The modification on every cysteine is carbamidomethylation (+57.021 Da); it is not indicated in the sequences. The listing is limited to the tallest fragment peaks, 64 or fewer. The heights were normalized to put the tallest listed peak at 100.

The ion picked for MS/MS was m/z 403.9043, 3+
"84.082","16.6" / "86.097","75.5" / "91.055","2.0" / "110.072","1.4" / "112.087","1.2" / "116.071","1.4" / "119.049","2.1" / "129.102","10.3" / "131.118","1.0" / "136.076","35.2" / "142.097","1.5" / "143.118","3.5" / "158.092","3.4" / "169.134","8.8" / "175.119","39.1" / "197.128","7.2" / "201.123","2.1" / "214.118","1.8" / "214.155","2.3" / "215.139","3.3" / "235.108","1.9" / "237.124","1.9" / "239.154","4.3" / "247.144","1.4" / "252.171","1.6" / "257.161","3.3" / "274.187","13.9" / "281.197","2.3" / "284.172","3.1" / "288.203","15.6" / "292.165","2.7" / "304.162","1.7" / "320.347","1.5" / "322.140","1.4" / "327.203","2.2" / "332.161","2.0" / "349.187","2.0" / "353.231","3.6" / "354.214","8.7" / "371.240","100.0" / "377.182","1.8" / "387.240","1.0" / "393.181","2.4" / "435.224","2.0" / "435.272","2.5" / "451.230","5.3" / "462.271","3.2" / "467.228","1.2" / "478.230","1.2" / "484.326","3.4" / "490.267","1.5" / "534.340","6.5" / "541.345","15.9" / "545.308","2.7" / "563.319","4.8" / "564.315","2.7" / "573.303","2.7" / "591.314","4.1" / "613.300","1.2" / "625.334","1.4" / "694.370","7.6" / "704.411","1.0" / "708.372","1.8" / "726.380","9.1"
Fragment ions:
- 175.119: y1 +R
- 274.187: y2 +V
- 371.240: y3 +P
- 484.326: y4 +L
- 541.345: y5 +G
- 704.411: y6 +Y
- 292.165: b2 +YK
- 726.380: b6
- 158.092: y1-17
- 257.161: y2-17
- 353.231: y3-18
- 354.214: y3-17
- 387.240: b3-18
- 708.372: b6-18
- 169.134: internal PV-28
- 197.128: internal PV
- 215.139: internal LT
- 322.140: internal TYG
- 435.224: internal LTYG
- 84.082: Imm-K-17
- 86.097: Imm-L/I
- 112.087: Imm-R-17
- 136.076: Imm-Y
Possible peptides:
- YKLTYGLPVR - 99%
Modified residues: none
Elemental formula: C58H92N14O14
Error: -0.6 ppm
Matched intensity: 74%
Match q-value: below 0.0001

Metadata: The sample comes from Schistosoma mansoni. Experimental condition: material: esophageal fragment; time: adult, 45 days after mouse infection. The digestion used trypsin.